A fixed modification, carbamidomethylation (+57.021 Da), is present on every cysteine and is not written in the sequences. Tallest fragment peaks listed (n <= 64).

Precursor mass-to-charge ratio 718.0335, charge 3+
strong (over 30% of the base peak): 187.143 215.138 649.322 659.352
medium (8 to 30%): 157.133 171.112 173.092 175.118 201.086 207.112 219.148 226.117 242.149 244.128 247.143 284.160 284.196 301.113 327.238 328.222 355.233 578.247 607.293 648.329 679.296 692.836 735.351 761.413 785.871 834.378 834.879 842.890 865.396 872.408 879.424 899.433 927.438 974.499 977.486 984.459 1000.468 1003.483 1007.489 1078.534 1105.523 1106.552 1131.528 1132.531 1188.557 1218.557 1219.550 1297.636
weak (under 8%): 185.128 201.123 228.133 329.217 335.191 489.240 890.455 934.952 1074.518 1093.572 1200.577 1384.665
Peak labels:
175.118  y1
607.293  y5
735.351  y6
872.408  y7
1000.468  y8
1200.577  y10
1297.636  y11
649.322  y11++
1384.665  y12
692.836  y12++
785.871  y14++
842.890  y15++
899.433  y16++
934.952  y17++
171.112  b2
284.196  b3
355.233  b4
834.378  y15-NH3++
327.238  a4
242.149  internal GLA
301.113  internal NGE
834.879  y15-NH3++ M+1
Match: LGLAINGESPSIQHQFNGNR [0.99]
Elemental formula: C92H146N30O30 | Share of listed intensity explained: 37% | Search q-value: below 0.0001 | Taxon: Sparus aurata | Measured neutral mass: 2151.079 Da | Order not fixed by the main ion series: L1-G2, G7-E8, S11-I12, F16-N19

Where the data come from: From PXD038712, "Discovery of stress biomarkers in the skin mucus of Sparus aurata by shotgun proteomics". Species: Sparus aurata. The sample: material: skin mucus; treatment: hypoxia. The protease used was trypsin. Which instrument? Q Exactive.